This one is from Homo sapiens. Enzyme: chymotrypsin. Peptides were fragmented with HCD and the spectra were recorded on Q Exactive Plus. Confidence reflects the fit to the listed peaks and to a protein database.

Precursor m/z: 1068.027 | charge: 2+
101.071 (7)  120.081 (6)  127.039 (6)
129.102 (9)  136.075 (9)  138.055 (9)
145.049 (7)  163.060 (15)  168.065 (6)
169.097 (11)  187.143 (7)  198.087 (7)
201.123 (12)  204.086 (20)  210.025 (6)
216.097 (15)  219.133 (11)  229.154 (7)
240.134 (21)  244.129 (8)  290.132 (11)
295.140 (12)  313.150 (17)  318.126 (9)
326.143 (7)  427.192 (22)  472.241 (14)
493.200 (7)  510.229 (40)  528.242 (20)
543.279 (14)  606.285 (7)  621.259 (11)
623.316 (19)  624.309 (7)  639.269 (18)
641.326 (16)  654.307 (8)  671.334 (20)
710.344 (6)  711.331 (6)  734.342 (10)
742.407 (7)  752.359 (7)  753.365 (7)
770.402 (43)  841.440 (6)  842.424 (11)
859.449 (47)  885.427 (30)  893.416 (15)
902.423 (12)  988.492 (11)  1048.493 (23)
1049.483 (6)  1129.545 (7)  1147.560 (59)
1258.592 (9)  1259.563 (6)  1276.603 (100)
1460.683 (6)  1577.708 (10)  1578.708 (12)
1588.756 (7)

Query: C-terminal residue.
Leucine or isoleucine, i.e. L/I.

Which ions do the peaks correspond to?
219.133  y2 +SL
859.449  y8
988.492  y9 +E
244.129  b2 +KD
472.241  b4 +DI
543.279  b5 +A
671.334  b6 +Q
770.402  b7 +V
885.427  b8 +D
1048.493  b9 +Y
1147.560  b10 +V
1276.603  b11 +E
1460.683  b13 +PS
1588.756  b14 +Q
902.423  b16(2+) +NT
201.123  y2-H2O
841.440  y8-H2O
842.424  y8-NH3
654.307  b6-NH3
1129.545  b10-H2O
1258.592  b11-H2O
893.416  b16-H2O(2+)
742.407  a7
198.087  int SQ-H2O
216.097  int SQ
295.140  int PSQ-H2O
313.150  int PSQ
427.192  int PSQN
528.242  int PSQNT
641.326  int PSQNTI
101.071  imm(Q)
136.075  imm(Y)

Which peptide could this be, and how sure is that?
KDDIAQVDYVEPSQNTISL (99%)

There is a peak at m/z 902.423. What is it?
Ion: b16(2+). m/z: 902.423. Corresponds to the first 16 residues (KDDIAQVDYVEPSQNT), charge 2+.

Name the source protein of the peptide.
Transcription elongation factor SPT5 (SUPT5H, O00267), residues 287 to 305.

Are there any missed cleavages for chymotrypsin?
1, located after Y9.